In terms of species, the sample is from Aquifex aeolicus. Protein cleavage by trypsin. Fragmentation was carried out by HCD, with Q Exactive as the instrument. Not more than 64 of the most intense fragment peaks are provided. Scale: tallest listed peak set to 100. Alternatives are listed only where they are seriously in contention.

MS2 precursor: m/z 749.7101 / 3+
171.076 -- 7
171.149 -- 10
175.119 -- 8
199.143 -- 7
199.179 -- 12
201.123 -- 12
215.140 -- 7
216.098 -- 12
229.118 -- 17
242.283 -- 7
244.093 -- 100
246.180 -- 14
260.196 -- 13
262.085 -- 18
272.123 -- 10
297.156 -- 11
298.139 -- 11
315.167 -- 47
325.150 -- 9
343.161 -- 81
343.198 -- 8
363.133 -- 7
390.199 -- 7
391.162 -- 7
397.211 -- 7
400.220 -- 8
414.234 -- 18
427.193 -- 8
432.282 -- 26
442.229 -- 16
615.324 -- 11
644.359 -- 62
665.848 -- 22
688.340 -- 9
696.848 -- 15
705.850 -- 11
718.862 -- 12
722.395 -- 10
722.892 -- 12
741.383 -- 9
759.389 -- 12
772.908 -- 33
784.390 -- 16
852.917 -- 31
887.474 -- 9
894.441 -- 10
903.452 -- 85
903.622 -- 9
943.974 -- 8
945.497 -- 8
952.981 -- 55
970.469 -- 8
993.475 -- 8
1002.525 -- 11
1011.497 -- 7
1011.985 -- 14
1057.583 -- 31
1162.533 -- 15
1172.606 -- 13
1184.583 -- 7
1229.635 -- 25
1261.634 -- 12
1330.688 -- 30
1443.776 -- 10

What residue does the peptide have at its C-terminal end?
That is lysine (K).

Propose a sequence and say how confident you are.
GGEVVTC[Carbamidomethyl]TLTGN[Deamidated]GLKDPDTAIK
Posterior probability: 0.99

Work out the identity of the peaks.
ion	m/z
internal VV-28	171.149
internal VV	199.143
internal VT	201.123
internal TL	215.140
a3	216.098
internal EV	229.118
b3	244.093
y2	260.196
internal TC[Carbamidomethyl]	262.085
a4	315.167
b4-18	325.150
b4	343.161
internal TC[Carbamidomethyl]T	363.133
a5	414.234
y4	432.282
b5	442.229
y12^2	615.324
y6	644.359
y13^2	665.848
y14^2	722.395
y14^2 13C	722.892
y7-18	741.383
y7	759.389
y15^2	772.908
y16^2	852.917
y8	887.474
y17-18^2	894.441
y17^2	903.452
y18-18^2	943.974
y18^2	952.981
y19^2	1002.525
y10	1057.583
y11	1172.606
y12	1229.635
y13	1330.688
y14	1443.776

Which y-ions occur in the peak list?
y2, y4, y6, y7, y8, y10, y11, y12, y13, y14, y15, y16, y17, y18 and y19.

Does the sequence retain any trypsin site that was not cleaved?
Missed sites: 1, after K15.

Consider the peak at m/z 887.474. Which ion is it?
m/z 887.474 = y8; the last 8 residues (KDPDTAIK), charge 1+.

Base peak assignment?
The ion b3 accounts for m/z 244.093: the first 3 residues (GGE), charge 1+.